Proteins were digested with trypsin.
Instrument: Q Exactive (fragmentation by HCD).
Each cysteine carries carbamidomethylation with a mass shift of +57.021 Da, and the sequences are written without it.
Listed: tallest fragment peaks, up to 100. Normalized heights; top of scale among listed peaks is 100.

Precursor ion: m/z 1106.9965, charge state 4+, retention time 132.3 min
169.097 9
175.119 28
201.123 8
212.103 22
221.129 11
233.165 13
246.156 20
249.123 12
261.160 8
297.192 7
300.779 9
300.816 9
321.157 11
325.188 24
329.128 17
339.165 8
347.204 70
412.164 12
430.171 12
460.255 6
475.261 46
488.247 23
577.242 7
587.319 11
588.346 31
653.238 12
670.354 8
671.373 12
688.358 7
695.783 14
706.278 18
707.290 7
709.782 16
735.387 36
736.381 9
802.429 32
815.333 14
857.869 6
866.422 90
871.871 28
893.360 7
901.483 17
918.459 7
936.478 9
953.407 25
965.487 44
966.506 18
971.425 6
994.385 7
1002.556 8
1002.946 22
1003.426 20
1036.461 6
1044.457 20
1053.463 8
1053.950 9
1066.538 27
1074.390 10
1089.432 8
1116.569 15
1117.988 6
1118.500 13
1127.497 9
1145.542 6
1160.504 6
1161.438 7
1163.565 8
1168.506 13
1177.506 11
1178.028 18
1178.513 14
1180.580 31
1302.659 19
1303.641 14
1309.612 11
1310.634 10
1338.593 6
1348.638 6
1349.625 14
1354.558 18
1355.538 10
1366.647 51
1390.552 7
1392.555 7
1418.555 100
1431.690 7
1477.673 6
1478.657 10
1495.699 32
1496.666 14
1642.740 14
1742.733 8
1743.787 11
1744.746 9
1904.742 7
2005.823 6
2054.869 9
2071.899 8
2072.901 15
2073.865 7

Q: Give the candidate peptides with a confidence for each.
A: M(+15.99)ACGGHGYSHSSGIPNIYVTFTPACTFEGENTVMM(+15.99)LQTAR, probability 0.95

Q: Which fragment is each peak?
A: 1418.555 [b14], 866.422 [y7], 347.204 [y3], 1366.647 [y12], 475.261 [y4], 965.487 [y8], 735.387 [y6], 802.429 [y7-CH4SO], 1495.699 [y13], 588.346 [y5], 1180.580 [y10], 871.871 [b17++], 175.119 [y1], 1066.538 [y9], 953.407 [b18++], 325.188 [int IPN], 488.247 [int PNIY], 212.103 [int PN], 1002.946 [b19++], 1044.457 [b20-H2O++], 246.156 [y2], 1354.558 [b14-CH4SO], 329.128 [int PAC], 709.782 [b14++], 2072.901 [y18 13C], 1349.625 [y37+++], 815.333 [b16++], 1642.740 [y14], 1118.500 [b21-NH3++], 1168.506 [b22-H2O++], 249.123 [int TF], 653.238 [b13++], 587.319 [int PNIYV], 1743.787 [y15], 1309.612 [y11], 1177.506 [b22++], 221.129 [int TF-CO], 1478.657 [y13-NH3], 1074.390 [b10], 169.097 [int PA], 2054.869 [y18-NH3], 1163.565 [y31+++], 1053.463 [b20++], 1742.733 [b17], 2071.899 [y18], 201.123 [int VT], 577.242 [int PACTF], 1431.690 [y13-CH4SO], 1161.438 [b11], 1348.638 [y12-H2O], 1117.988 [b21-H2O++], 1477.673 [y13-H2O], 1036.461 [y18++], 1160.504 [y20++]

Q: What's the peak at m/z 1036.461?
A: Ion y18++ is the peak at m/z 1036.461: the last 18 residues (PACTFEGENTVMMLQTAR), charge 2+.

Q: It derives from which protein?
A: Peroxisomal acyl-coenzyme A oxidase 1 (Acox1, P07872), residues 394 to 433.

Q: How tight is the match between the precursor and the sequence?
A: The error is +3.2 ppm, given a calculated m/z of 1106.9930.

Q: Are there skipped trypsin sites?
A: No missed cleavages.